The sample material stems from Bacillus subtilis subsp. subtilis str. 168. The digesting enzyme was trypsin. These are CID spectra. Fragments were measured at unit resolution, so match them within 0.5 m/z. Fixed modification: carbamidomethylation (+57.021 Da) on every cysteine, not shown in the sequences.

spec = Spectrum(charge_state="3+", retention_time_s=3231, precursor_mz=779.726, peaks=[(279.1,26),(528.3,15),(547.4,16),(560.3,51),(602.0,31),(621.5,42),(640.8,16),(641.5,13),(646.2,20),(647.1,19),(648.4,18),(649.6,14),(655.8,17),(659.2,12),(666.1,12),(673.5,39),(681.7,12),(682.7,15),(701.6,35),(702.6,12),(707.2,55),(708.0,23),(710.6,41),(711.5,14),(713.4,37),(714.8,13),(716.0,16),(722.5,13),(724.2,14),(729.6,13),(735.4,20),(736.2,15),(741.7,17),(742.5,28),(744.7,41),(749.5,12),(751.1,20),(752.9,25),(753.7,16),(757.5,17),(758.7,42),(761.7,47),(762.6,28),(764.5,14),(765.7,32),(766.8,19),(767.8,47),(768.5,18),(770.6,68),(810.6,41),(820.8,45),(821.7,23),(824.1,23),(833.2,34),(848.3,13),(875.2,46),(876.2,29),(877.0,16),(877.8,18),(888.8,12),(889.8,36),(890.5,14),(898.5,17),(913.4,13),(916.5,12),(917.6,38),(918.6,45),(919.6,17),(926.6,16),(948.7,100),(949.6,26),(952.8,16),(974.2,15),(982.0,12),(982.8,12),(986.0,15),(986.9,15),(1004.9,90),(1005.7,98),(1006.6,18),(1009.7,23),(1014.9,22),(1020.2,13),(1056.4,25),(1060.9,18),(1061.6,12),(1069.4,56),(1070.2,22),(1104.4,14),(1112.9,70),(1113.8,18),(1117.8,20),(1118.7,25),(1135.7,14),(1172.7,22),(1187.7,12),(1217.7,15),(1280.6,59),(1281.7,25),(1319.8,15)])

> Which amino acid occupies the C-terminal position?
Lysine, i.e. K.

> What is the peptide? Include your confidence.
ISQLM(+15.99)EAEQRMSMLIGELNK [0.99]

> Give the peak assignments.
y5+: 560.3
y6+: 673.5
y8+: 917.6
y10+: 1135.7
y12++: 710.6
y14++: 810.6
y15++: 875.2
y16++: 948.7
y18++: 1069.4
y18+++: 713.4
y19++: 1112.9
b10++: 602.0
b14++: 833.2
b15++: 889.8
b17++: 982.8
y9+ or y17++: 1004.9